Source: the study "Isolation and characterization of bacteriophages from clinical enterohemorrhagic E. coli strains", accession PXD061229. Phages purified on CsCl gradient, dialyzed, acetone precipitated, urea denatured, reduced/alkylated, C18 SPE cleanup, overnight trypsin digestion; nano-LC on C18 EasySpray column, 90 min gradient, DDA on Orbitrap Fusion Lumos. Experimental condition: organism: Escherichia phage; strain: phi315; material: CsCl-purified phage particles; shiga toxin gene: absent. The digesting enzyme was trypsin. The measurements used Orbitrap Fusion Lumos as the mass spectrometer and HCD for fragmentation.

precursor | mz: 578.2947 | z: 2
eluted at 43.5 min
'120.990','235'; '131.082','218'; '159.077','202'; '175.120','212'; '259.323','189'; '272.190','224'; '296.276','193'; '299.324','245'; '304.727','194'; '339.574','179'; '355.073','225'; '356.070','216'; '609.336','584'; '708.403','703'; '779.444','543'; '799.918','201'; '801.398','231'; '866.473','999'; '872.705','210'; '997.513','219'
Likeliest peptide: SAMSAVYASLR (0.99)
Modified residues: none
Elemental formula: C49H82N14O16S
Monoisotopic mass: 1154.5754 Da
Explained intensity: 59%
Bonds covered: 6 of 10
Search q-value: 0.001
Ions assigned:
'120.990','235' (n/a); '131.082','218' (a2+); '159.077','202' (b2+); '175.120','212' (y1+); '259.323','189' (n/a); '272.190','224' (n/a); '296.276','193' (n/a); '299.324','245' (n/a); '304.727','194' (n/a); '339.574','179' (n/a); '355.073','225' (n/a); '356.070','216' (n/a); '609.336','584' (y5+); '708.403','703' (y6+); '779.444','543' (y7+); '799.918','201' (n/a); '801.398','231' (n/a); '866.473','999' (y8+); '872.705','210' (n/a); '997.513','219' (y9+)